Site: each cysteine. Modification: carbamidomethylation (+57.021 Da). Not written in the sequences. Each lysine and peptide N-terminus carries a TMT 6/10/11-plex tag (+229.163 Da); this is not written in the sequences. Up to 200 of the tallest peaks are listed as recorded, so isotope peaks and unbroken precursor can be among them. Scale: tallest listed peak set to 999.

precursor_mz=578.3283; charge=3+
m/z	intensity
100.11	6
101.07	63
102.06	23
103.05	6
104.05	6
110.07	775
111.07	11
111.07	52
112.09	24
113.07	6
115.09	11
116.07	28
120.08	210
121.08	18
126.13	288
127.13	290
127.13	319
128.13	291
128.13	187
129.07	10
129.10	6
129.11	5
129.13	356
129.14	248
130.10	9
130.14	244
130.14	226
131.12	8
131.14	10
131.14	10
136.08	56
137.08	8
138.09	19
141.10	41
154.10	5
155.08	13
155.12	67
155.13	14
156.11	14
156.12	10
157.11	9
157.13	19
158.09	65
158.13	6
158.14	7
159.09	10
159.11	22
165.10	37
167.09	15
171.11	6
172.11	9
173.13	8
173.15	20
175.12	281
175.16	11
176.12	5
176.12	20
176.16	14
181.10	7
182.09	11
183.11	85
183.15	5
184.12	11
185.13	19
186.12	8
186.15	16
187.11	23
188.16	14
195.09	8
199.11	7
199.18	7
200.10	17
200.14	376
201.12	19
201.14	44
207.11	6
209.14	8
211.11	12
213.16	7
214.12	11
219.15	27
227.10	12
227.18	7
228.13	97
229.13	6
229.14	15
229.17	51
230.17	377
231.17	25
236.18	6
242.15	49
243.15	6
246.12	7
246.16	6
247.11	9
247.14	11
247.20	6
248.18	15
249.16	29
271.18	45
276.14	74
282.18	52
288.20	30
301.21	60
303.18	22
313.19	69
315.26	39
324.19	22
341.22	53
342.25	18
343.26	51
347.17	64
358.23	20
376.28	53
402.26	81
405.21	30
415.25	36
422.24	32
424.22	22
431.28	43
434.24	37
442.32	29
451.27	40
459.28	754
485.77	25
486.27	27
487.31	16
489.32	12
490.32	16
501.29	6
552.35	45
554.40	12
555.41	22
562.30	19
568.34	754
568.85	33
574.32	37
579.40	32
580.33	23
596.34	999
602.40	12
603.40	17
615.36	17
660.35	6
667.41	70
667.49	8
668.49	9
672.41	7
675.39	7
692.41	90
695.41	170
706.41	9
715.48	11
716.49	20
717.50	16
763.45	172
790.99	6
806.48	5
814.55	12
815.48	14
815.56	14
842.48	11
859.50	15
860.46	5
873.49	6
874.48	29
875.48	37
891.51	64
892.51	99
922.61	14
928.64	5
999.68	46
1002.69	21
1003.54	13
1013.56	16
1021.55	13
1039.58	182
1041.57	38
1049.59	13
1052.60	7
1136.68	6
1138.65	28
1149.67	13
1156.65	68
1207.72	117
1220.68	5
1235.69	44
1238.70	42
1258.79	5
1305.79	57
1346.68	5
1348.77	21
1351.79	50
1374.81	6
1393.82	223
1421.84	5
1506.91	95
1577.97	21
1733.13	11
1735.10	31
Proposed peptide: ATGHVFQALQYLR
P(correct): 0.99
Other contenders: none in contention
PTMs: only the fixed ones
Elemental formula: C77[13C]4H126N21[15N]O20
Calculated mass: 1731.9623 Da
Intensity explained: 70%
Bonds covered: 11 of 12
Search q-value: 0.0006
Protein match: TATA-binding protein-associated factor 172 (BTAF1, O14981)
Protein's organism: Homo sapiens
Precursor neutral mass: 1731.963 Da
Residues the ladder does not order: L9-Q10
Ions assigned:
m/z 175.12: y1
m/z 288.20: y2
m/z 451.27: y3
m/z 692.41: y5
m/z 763.45: y6
m/z 891.51: y7
m/z 301.21: b1
m/z 402.26: b2
m/z 459.28: b3
m/z 596.34: b4
m/z 695.41: b5
m/z 842.48: b6
m/z 485.77: b7(2+)
m/z 1041.57: b8
m/z 157.11: y1-H2O
m/z 158.09: y1-NH3
m/z 271.18: y2-NH3
m/z 434.24: y3-NH3
m/z 562.30: y4-NH3
m/z 675.39: y5-NH3
m/z 874.48: y7-NH3
m/z 1021.55: y8-NH3
m/z 431.28: a3
m/z 568.34: a4
m/z 667.41: a5
m/z 157.13: int. AL-CO
m/z 167.09: int. GH-CO
m/z 172.11: int. QA-CO
m/z 185.13: int. AL
m/z 195.09: int. GH
m/z 200.10: int. QA
m/z 219.15: int. VF-CO
m/z 242.15: int. LQ
m/z 247.14: int. VF
m/z 276.14: int. FQ
m/z 313.19: int. QAL
m/z 347.17: int. FQA
m/z 405.21: int. LQY
m/z 101.07: Imm-Q
m/z 110.07: Imm-H
m/z 112.09: Imm-R-NH3
m/z 120.08: Imm-F
m/z 129.11: Imm-R
m/z 136.08: Imm-Y
m/z 230.17: whole tag
m/z 126.13: reporter
m/z 127.13: reporter
m/z 127.13: reporter
m/z 128.13: reporter
m/z 128.13: reporter
m/z 129.13: reporter
m/z 129.14: reporter
m/z 130.14: reporter
m/z 130.14: reporter
m/z 131.14: reporter
m/z 131.14: reporter
m/z 111.07: Imm-H isotope
m/z 121.08: Imm-F isotope
m/z 137.08: Imm-Y isotope
m/z 176.12: y1 isotope
m/z 231.17: whole tag isotope
m/z 243.15: int. LQ isotope
m/z 486.27: b7(2+) isotope

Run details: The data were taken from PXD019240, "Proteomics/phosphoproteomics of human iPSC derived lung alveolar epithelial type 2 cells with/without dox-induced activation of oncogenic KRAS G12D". Sample organism: Homo sapiens. Conditions of this sample: strain: iPSC line with NKX2-1 GFP and SFTPC tdTomato reporters; material: iPSC-derived alveolar epithelial type 2 cells; genotype: doxycycline-inducible KRAS G12D in AAVS1; extract: whole proteome; tmt mix: doxycycline vs vehicle. The peptides result from digestion with trypsin. These spectra were measured on Q Exactive HF-X. These are deconvoluted peaks, so an ion of higher charge, the precursor included, can appear at its 1+ m/z.